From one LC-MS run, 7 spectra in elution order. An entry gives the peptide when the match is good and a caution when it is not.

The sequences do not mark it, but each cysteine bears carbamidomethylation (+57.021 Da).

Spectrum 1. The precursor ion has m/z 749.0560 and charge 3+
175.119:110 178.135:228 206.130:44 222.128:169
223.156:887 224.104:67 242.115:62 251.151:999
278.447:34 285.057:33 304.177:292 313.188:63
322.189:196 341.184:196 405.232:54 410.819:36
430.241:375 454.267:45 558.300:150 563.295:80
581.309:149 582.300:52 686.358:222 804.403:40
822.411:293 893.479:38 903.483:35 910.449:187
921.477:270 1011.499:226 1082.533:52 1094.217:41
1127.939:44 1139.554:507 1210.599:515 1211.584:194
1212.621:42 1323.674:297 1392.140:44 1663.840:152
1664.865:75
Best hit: HLATGTPSGVIAGATSHQQPSAR as its M+1 isotope
Match confidence: 99%
Calculated mass: 2243.1407 Da
Labelled peaks: y1 (175.119), y4 (430.241), y5 (558.300), y6 (686.358), y8 (910.449), y9 (1011.499), y10 (1082.533), y11 (1139.554), y12 (1210.599), y13 (1323.674), y17 (1663.840), b2 (251.151), b3 (322.189), b6 (581.309), b9 (822.411), b10 (921.477), b3-H2O (304.177), b6-H2O (563.295), b9-H2O (804.403), a2 (223.156), a10 (893.479), internal-PSG-H2O (224.104), internal-PSG (242.115), internal-IAGA (313.188), internal-PSGV (341.184), internal-PSGVI (454.267)

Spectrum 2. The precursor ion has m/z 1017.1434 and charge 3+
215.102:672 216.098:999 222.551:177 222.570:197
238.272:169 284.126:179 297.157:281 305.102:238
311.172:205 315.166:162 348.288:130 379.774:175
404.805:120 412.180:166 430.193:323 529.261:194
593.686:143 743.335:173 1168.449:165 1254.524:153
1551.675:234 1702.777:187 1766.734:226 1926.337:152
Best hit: DVSQVTGGVGAPAAAGTGPVTSGGM(ox)YHTENSR as its M+2 isotope
Match confidence: 60%
Labelled peaks: y6 (743.335), y11 (1254.524), y14 (1551.675), b2 (215.102), b4 (430.193), b5 (529.261), y17-CH4SO (1702.777), b3-H2O (284.126), b4-H2O (412.180), internal-TGG (216.098), internal-GAPA (297.157), internal-APAA (311.172), internal-VSQ (315.166)

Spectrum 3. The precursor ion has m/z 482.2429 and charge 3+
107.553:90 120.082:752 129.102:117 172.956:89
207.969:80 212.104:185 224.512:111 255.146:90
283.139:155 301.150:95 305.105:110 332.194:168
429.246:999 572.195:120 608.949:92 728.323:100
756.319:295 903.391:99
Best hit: STM(ox)VDAIFIPGGAK, carrying a sodium ion in place of a proton (+21.982 Da) at an undetermined site
Match confidence: 40%
Labelled peaks: y4 (332.194), y5 (429.246), b5 (572.195), b7 (756.319), b8 (903.391), y1-H2O (129.102), a7 (728.323), internal-PGG (212.104), internal-PGGA (283.139), immonium F (120.082)

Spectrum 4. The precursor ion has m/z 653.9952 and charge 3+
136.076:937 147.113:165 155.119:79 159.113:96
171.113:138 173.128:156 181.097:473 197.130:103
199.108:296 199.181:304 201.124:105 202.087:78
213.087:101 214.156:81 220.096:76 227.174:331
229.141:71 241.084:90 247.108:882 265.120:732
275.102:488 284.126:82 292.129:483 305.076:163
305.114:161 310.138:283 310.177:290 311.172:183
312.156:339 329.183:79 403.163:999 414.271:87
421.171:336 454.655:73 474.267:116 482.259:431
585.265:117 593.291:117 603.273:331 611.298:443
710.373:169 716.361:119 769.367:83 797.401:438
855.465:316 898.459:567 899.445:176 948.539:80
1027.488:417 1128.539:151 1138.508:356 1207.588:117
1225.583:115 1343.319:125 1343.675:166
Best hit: EYQLSIPTETSVETAYK as its M+1 isotope
Match confidence: 99%
Calculated mass: 1957.9521 Da
Labelled peaks: y1 (147.113), y2 (310.177), y4 (482.259), y5 (611.298), y6 (710.373), y7 (797.401), y8 (898.459), y9 (1027.488), y10 (1128.539), y11 (1225.583), b3 (421.171), y5-H2O (593.291), y11-H2O (1207.588), b2-H2O (275.102), b3-H2O (403.163), b5-H2O (603.273), b6-H2O (716.361), a2 (265.120), internal-PT-CO (171.113), internal-LS-CO (173.128), internal-PT-H2O (181.097), internal-PT (199.108), internal-LS (201.124), internal-YQ (292.129), internal-QLS-H2O (311.172), internal-QLS (329.183), immonium Y (136.076)

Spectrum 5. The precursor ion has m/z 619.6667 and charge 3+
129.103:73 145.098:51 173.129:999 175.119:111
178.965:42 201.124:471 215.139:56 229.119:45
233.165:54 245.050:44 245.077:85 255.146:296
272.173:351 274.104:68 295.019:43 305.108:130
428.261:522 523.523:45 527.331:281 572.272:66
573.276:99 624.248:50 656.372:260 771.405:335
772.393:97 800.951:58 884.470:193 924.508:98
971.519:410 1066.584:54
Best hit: TVITGDANISLDEVGVPR as its M+1 isotope
Match confidence: 98%
Calculated mass: 1854.9687 Da
Labelled peaks: y1 (175.119), y2 (272.173), y4 (428.261), y5 (527.331), y6 (656.372), y7 (771.405), y8 (884.470), y9 (971.519), b2 (201.124), b8 (772.393), y2-NH3 (255.146), y10-H2O (1066.584), a2 (173.129), internal-IT (215.139), internal-LD (229.119), internal-DE (245.077), internal-TGD (274.104)

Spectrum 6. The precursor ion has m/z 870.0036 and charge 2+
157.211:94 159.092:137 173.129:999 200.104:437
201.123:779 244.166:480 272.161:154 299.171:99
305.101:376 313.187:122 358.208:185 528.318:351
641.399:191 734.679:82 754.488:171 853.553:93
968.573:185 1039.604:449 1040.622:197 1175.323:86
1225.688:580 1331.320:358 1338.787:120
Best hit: TVAQLWADVILGLNPK as its M+1 isotope
Match confidence: 99%
Calculated mass: 1736.9825 Da
Labelled peaks: y2 (244.166), y3 (358.208), y5 (528.318), y6 (641.399), y7 (754.488), y8 (853.553), y9 (968.573), y10 (1039.604), y11 (1225.688), y12 (1338.787), b2 (201.123), b3 (272.161), a2 (173.129), internal-AQ (200.104), internal-VAQ (299.171), internal-AQL (313.187), immonium W (159.092)

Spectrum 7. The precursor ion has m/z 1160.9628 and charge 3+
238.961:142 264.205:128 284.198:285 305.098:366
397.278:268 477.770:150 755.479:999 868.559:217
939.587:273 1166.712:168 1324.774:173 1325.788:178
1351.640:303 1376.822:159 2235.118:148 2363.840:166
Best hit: VAIIIADGYDNVAYDAAYAAISANLAIPLVIGTR as its M+3 isotope
Match confidence: 50%
Not ruled out: VAIIIADGYDN(deam)VAYDAAYAAISANLAIPLVIGTR as its M+2 isotope (prob. 10%)
The extra dalton could be deamidation or an isotope peak.
Labelled peaks for the first candidate: y7 (755.479), y8 (868.559), y9 (939.587), y11 (1166.712), y13 (1324.774), b3 (284.198), b4 (397.278), y13 isotope (1325.788)

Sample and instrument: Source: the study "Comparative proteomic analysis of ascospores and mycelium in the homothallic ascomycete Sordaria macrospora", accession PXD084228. Sample source (organism): Sordaria macrospora. The study compares the proteomes of wild-type Sordaria macrospora sexual spores (ascospores) and vegetative mycelium to understand spore stress resistance. Three biological replicates per stage were analysed by label-free quantitative LC-MS after gel fractionation of each sample. Mycelium (liquid SWG, 4 days) or ascospores (solid SWG, 9-12 days) ground in liquid nitrogen, lysed; 12% SDS-PAGE lanes cut into 6 slices, in-gel digestion, C18 STAGE tips; nanoLC C18 on Q Exactive HF, data-dependent top-10 HCD. The sample: genotype: wild type; medium: SWG medium. Protease: trypsin. Acquisition: HCD on Q Exactive HF.